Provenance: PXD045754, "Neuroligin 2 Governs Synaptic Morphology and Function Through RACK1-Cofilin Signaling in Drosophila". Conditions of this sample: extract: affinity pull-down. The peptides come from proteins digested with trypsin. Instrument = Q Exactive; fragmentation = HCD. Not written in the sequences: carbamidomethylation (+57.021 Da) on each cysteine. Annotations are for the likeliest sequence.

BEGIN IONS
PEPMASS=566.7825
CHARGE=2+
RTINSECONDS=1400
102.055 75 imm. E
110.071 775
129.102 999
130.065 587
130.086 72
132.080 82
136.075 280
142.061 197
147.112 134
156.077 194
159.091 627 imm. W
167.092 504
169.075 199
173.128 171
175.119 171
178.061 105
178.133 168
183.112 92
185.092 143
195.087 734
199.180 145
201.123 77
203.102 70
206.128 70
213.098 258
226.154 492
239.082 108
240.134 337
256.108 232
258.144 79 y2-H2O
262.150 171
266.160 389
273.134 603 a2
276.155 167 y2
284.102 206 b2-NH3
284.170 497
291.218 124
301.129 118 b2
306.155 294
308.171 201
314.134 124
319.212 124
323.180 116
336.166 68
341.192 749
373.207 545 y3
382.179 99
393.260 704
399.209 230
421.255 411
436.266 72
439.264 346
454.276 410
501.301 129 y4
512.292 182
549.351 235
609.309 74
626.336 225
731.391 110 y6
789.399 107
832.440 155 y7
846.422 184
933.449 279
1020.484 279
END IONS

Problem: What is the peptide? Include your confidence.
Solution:
- NWTTEKPKE - almost certain

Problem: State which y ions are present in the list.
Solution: y2, y3, y4, y6 and y7.

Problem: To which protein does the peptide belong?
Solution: NADH dehydrogenase [ubiquinone] 1 alpha subcomplex subunit 11 (ND-B14.7, Q7JYH3), residues 162 to 170.